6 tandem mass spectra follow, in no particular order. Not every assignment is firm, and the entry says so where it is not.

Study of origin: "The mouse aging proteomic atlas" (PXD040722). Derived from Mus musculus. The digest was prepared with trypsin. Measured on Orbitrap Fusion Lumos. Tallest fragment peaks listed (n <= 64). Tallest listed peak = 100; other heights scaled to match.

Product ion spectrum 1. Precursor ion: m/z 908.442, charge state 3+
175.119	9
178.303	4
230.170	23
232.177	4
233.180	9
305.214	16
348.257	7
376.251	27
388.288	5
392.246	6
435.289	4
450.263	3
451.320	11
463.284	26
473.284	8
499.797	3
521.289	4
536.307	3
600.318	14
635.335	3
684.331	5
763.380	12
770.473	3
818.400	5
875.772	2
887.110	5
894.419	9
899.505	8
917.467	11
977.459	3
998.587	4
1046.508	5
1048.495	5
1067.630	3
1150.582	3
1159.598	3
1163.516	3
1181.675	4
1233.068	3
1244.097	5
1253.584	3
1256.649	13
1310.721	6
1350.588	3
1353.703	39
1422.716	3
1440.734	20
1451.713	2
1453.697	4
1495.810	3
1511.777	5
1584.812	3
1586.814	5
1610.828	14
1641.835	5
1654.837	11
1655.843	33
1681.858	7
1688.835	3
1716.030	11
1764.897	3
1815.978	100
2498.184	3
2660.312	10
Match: [+304.2071]-SENK[+304.2071]NEGQDAM[+15.9949]MYC[+45.9877]K[+304.2071] selected as M+1, fairly high, 90%
Marked peaks: [(305.214, "cleaved tag"), (392.246, "b1+"), (451.320, "y1+"), (521.289, "b2+"), (600.318, "y2+"), (635.335, "b3+"), (763.380, "y3+"), (894.419, "y4+"), (977.459, "y5-CH4SO+"), (1048.495, "y6-CH4SO+"), (1067.630, "b4+"), (1163.516, "y7-CH4SO+"), (1181.675, "b5+"), (1310.721, "b6+"), (1495.810, "b8+"), (1610.828, "b9+"), (1681.858, "b10+"), (1764.897, "b11-CH4SO+")]

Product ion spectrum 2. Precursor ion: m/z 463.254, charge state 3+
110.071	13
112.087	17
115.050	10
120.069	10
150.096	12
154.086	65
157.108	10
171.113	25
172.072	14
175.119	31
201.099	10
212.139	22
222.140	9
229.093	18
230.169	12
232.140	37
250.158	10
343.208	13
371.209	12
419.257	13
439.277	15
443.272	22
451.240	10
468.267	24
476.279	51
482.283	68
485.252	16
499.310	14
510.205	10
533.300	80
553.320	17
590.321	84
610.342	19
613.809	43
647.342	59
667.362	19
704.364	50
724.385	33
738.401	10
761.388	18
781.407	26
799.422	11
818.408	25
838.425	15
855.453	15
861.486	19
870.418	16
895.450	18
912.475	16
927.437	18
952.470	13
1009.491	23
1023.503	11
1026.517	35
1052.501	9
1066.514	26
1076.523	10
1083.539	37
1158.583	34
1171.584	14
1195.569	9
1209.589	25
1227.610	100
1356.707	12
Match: (+304.21)-GGGGGGGGGAPR(+14.02)GR, fairly high, 90%
Intensity explained: 57% | Backbone bonds with an ion: 12 of 13 | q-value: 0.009
Marked peaks: [(112.087, "imm R-NH3"), (115.050, "internal GG"), (157.108, "y1-H2O+"), (172.072, "internal GGG"), (175.119, "y1+"), (229.093, "internal GGGG"), (232.140, "y2+"), (250.158, "y4++"), (371.209, "y8++"), (419.257, "b2+"), (476.279, "b3+"), (482.283, "y4-NH3+"), (485.252, "y12++"), (499.310, "y4+"), (533.300, "b4+"), (553.320, "y5-NH3+"), (590.321, "b5+"), (610.342, "y6-NH3+"), (647.342, "b6+"), (667.362, "y7-NH3+"), (704.364, "b7+"), (724.385, "y8-NH3+"), (761.388, "b8+"), (781.407, "y9-NH3+"), (818.408, "b9+"), (838.425, "y10-NH3+"), (855.453, "y10+"), (895.450, "y11-NH3+"), (912.475, "y11+"), (952.470, "y12-NH3+"), (1009.491, "y13-NH3+"), (1026.517, "y13+")]

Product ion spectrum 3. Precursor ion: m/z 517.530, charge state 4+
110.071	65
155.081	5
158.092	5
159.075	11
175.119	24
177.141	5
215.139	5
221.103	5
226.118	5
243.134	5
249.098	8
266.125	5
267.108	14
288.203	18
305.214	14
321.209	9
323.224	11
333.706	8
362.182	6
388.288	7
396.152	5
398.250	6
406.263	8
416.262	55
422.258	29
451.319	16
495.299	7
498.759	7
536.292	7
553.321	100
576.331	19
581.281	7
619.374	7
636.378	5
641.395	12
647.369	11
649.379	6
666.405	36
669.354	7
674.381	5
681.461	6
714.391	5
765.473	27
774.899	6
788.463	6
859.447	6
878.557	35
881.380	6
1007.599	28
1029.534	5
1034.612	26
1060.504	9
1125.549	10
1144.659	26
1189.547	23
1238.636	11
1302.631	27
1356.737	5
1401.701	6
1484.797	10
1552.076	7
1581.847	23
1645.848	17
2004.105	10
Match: (+304.21)-TP(+15.99)GAM(+15.99)EHELVLHQLR, medium, 65% / something else, very low, 35%
Marked peaks: [(110.071, "imm H"), (158.092, "y1-NH3+"), (175.119, "y1+"), (215.139, "internal EL-CO"), (243.134, "internal EL"), (249.098, "internal EH-H2O"), (266.125, "internal HQ"), (267.108, "internal EH"), (288.203, "y2+"), (305.214, "cleaved tag"), (333.706, "y5++"), (396.152, "internal EHE"), (398.250, "y3-H2O+"), (406.263, "b1+"), (416.262, "y3+"), (495.299, "y8-H2O++"), (536.292, "y4-NH3+"), (553.321, "y4+"), (576.331, "b3+"), (619.374, "a4+"), (647.369, "b4+"), (649.379, "y5-NH3+"), (666.405, "y5+"), (765.473, "y6+"), (774.899, "y13++"), (859.447, "b6-CH4SO+"), (878.557, "y7+"), (1007.599, "y8+"), (1060.504, "b7+"), (1125.549, "b8-CH4SO+"), (1144.659, "y9+"), (1189.547, "b8+"), (1238.636, "b9-CH4SO+"), (1302.631, "b9+"), (1356.737, "y11-CH4SO+"), (1401.701, "b10+"), (1484.797, "y13-CH4SO+")]

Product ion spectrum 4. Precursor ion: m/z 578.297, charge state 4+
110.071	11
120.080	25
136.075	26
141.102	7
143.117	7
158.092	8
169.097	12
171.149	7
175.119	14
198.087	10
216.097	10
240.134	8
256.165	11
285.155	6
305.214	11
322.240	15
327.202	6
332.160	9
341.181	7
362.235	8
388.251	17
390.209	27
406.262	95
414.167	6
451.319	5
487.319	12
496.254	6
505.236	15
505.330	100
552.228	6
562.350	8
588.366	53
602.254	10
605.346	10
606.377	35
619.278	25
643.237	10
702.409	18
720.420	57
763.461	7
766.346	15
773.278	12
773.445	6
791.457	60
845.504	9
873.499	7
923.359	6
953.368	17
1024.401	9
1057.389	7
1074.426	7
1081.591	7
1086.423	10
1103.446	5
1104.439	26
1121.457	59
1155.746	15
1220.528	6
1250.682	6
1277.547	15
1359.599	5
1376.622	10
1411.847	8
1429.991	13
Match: unknown

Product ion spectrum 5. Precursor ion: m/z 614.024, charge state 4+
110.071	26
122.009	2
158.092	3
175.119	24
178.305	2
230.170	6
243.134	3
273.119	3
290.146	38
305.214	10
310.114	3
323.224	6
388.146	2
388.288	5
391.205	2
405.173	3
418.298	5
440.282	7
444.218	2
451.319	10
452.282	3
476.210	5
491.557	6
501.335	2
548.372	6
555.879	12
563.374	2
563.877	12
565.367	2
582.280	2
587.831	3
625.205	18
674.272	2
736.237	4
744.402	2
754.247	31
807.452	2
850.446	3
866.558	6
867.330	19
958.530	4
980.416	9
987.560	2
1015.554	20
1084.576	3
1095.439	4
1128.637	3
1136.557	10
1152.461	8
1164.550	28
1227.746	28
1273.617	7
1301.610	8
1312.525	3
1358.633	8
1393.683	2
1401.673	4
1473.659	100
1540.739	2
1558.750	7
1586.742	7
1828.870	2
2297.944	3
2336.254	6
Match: [+304.2071]-K[+304.2071]EC[+45.9877]C[+45.9877]HGDLLEC[+45.9877]ADDR, fairly high, 90%
Marked peaks: [(110.071, "imm H"), (158.092, "y1-NH3+"), (175.119, "y1+"), (243.134, "internal LE"), (273.119, "y2-NH3+"), (290.146, "y2+"), (305.214, "cleaved tag"), (310.114, "internal HGD"), (388.146, "y3-NH3+"), (405.173, "y3+"), (476.210, "y4+"), (625.205, "y5+"), (736.237, "y6-H2O+"), (754.247, "y6+"), (866.558, "b2+"), (867.330, "y7+"), (980.416, "y8+"), (987.560, "a3+"), (1015.554, "b3+"), (1095.439, "y9+"), (1136.557, "a4+"), (1152.461, "y10+"), (1164.550, "b4+"), (1273.617, "a5+"), (1301.610, "b5+"), (1358.633, "b6+"), (1473.659, "b7+"), (1558.750, "a8+"), (1586.742, "b8+"), (1828.870, "b10+")]

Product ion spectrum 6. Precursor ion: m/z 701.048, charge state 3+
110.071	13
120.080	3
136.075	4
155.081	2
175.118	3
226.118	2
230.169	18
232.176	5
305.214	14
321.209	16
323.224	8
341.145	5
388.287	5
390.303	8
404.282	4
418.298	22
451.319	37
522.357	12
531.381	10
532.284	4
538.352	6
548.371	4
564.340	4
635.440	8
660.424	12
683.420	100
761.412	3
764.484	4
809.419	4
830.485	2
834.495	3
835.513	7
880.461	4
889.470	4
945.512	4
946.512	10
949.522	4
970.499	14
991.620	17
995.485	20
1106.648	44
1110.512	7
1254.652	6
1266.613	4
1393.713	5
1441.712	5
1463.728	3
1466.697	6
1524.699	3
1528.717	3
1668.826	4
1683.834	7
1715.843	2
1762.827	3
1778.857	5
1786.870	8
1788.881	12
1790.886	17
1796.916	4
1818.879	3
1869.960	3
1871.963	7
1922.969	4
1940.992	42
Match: [+304.2071]-LLEC[+45.9877]ADDRAELAK[+304.2071], fairly high, 90%
Marked peaks: [(305.214, "cleaved tag"), (390.303, "a1+"), (418.298, "b1+"), (451.319, "y1+"), (522.357, "y2+"), (531.381, "b2+"), (635.440, "y3+"), (660.424, "b3+"), (764.484, "y4+"), (809.419, "b4+"), (835.513, "y5+"), (880.461, "b5+"), (991.620, "y6+"), (995.485, "b6+"), (1106.648, "y7+"), (1110.512, "b7+"), (1266.613, "b8+"), (1441.712, "y10+"), (1466.697, "b10+"), (1683.834, "y12+")]